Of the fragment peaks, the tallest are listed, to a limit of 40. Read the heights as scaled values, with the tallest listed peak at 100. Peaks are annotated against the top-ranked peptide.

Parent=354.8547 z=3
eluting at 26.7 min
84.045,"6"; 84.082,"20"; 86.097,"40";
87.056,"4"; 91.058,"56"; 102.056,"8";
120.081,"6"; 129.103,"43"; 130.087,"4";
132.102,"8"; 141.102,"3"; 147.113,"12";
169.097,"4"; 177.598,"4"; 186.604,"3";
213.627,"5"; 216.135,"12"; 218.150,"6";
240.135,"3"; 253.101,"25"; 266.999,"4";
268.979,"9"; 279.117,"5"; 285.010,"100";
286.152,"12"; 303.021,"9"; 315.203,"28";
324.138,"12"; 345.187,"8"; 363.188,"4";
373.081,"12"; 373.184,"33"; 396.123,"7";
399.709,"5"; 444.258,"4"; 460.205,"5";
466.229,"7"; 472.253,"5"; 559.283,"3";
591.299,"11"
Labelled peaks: 132.102: y1 +L, 591.299: y5, 286.152: b2 +RE, 373.184: b3 +S, 472.253: b4 +V, 559.283: b5 +S, 466.229: b8(2+) +KED, 399.709: b7-H2O(2+), 345.187: a3, 444.258: a4, 315.203: internal VSK, 460.205: internal SKED, 84.045: E-H2O immonium, 84.082: K-NH3 immonium, 86.097: L/I immonium, 102.056: E immonium
Putative peptide: RESVSKEDL - 0.99
Mods: none
Monoisotopic mass: 1061.5353 Da
Mass error: +6.5 ppm
Cleavages seen: 5 of 8
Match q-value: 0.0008
Measured neutral mass: 1061.542 Da
Stretches of unproven order: R1-E2, K6-D8

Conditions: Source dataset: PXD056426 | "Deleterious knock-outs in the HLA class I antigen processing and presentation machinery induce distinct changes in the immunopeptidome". Organism of origin: Homo sapiens. Experimental condition: strain: HAP1; material: cultured cells; extract: HLA class I immunopeptides (W6/32 immunoprecipitation). Protease digestion: not performed. These are HCD spectra acquired on Q Exactive HF.